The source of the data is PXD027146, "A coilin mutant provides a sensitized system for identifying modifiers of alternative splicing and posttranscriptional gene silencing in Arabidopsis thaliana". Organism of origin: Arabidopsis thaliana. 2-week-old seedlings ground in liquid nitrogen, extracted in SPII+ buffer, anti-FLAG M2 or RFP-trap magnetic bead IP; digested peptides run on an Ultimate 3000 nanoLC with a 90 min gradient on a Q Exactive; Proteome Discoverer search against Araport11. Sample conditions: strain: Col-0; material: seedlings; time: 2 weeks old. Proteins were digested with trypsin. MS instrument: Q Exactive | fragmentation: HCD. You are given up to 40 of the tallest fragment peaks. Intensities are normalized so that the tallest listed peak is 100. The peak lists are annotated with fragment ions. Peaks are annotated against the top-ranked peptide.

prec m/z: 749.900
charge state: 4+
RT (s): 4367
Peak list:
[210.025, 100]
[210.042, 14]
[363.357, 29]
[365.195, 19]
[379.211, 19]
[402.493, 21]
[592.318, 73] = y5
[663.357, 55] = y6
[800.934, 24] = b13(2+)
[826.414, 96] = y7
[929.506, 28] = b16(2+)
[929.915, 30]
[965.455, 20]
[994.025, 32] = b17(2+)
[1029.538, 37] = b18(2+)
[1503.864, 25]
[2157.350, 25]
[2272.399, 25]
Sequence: LAKYNQLLRIEEELGSEAIYAGVNFR
How sure: 0.90
Runners-up: none close
Modifications: none; Order not shown by the fragments: L1-E13, L14-S16, G22-R26